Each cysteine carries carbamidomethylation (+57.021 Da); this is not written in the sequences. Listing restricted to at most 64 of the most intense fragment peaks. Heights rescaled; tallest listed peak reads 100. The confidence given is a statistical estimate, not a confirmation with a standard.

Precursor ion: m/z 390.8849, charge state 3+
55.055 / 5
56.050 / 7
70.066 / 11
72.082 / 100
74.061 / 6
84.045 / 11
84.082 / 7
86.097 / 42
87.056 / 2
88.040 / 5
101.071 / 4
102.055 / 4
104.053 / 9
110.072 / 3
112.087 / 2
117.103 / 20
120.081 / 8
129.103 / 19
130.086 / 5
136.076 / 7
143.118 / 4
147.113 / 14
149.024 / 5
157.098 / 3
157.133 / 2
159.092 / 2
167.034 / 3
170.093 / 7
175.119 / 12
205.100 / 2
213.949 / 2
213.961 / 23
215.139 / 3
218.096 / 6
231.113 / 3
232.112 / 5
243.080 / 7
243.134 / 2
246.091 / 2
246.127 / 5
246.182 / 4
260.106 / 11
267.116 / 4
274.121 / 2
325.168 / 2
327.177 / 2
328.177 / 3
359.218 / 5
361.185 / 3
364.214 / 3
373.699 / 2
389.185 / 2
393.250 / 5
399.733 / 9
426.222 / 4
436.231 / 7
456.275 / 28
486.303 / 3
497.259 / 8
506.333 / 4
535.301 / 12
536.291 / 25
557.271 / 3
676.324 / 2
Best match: VCLAPLRGER
Assignment confidence: very strong
Modified residues: only the fixed ones | Chemical formula: C49H87N17O14S | Monoisotopic mass: 1169.6339 Da | Intensity explained: 51% | Backbone bonds with an ion: 6 of 9 | Precursor neutral mass: 1169.633 Da | Order taken from the database: P5-R7, G8-E9
Ion assignments: 72.082: Imm-V, 86.097: Imm-L/I, 456.275: y8++, 536.291: y9++, 175.119: y1+, 84.045: Imm-E-H2O, 260.106: b2+, 70.066: Imm-P, 399.733: y7++, 232.112: a2+, 246.127: internal CL-CO, 102.055: Imm-E, 426.222: b4-H2O+, 364.214: y6++, 361.185: y3+, 112.087: Imm-R-NH3, 274.121: internal CL

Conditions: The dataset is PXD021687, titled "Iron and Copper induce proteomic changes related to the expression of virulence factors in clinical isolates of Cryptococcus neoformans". The sample was prepared from Cryptococcus neoformans VNI. Recorded for this sample: strain: clinical isolate 2807 (VNI); material: cytoplasmic protein extract of yeast cells; medium: minimal medium. Digestion of the proteins employed trypsin. The peptides were measured on Q Exactive HF.